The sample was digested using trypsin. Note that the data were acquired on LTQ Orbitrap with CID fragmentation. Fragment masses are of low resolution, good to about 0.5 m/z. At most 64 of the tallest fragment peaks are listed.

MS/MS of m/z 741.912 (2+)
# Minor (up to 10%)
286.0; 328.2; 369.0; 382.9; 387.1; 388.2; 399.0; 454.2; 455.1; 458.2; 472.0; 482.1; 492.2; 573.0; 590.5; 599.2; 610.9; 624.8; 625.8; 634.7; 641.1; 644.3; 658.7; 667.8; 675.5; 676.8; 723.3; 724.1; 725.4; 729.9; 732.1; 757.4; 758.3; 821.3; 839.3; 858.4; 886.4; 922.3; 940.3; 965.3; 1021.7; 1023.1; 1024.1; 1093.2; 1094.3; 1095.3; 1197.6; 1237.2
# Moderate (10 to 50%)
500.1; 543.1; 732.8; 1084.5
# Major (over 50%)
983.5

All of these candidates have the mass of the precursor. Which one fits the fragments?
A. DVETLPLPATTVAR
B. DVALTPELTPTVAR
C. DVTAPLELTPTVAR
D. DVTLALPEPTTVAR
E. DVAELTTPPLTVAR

Result: B, DVALTPELTPTVAR. Matched b and y ions per candidate: 2 for A, 16 for B, 10 for C, 8 for D and 6 for E.

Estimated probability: 99%
Fragment assignments: 286.0 (b3+), 399.0 (b4+), 472.0 (a5+), 482.1 (b5-H2O+), 492.2 (y9++), 500.1 (b5+), 543.1 (y5+), 634.7 (y12++), 644.3 (y6+), 732.8 (parent-H2O++), 757.4 (y7+), 758.3 (y7+ iso1), 839.3 (b8+), 922.3 (b9-H2O+), 940.3 (b9+), 965.3 (y9-H2O+), 983.5 (y9+), 1084.5 (y10+), 1197.6 (y11+)